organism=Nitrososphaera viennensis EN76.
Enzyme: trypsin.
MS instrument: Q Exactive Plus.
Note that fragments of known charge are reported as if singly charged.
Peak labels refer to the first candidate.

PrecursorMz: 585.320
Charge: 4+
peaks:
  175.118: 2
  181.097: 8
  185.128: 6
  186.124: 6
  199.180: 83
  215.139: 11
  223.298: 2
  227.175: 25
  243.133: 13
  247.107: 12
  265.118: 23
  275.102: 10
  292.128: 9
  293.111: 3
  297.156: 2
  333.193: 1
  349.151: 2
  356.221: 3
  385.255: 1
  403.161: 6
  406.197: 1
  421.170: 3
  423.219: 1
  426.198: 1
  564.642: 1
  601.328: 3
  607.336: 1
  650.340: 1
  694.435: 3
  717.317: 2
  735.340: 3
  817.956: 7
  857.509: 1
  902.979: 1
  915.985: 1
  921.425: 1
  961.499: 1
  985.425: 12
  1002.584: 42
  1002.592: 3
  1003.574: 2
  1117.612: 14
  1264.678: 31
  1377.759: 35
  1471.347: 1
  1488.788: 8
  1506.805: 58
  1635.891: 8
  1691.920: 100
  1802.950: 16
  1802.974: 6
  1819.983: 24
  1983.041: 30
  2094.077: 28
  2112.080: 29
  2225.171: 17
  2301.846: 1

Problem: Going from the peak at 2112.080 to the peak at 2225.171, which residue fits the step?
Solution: gap=113.091; residue=leucine or isoleucine (L/I); residue mass=113.084

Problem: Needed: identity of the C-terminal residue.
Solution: R = arginine.

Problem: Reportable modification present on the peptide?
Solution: No, there is none to report.

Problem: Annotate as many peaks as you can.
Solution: 175.12 [y1 +R] | 385.26 [y3 +IP] | 1002.58 [y8] | 1117.61 [y9 +D] | 1264.68 [y10 +F] | 1377.76 [y11 +L] | 1506.81 [y12 +E] | 817.96 [y13++ +K] | 1691.92 [y14 +G] | 564.64 [y14+++] | 1819.98 [y15 +Q] | 607.34 [y15+++] | 1983.04 [y16 +Y] | 2112.08 [y17 +E] | 2225.17 [y18 +L] | 227.18 [b2 +LL] | 356.22 [b3 +E] | 961.50 [b8] | 694.44 [y6-NH3] | 1488.79 [y12-H2O] | 1802.95 [y15-NH3] | 2094.08 [y17-H2O] | 199.18 [a2] | 186.12 [int(GK)] | 215.14 [int(LE-CO)] | 243.13 [int(LE)] | 265.12 [int(EY-CO)] | 275.10 [int(EY-H2O)] | 292.13 [int(YQ)] | 293.11 [int(EY)] | 349.15 [int(YQG)] | 403.16 [int(EYQ-H2O)] | 406.20 [int(LEY)] | 421.17 [int(EYQ)]

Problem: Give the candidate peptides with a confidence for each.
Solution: LLEYQGKELFDQYGIRIPR
ID confidence: firm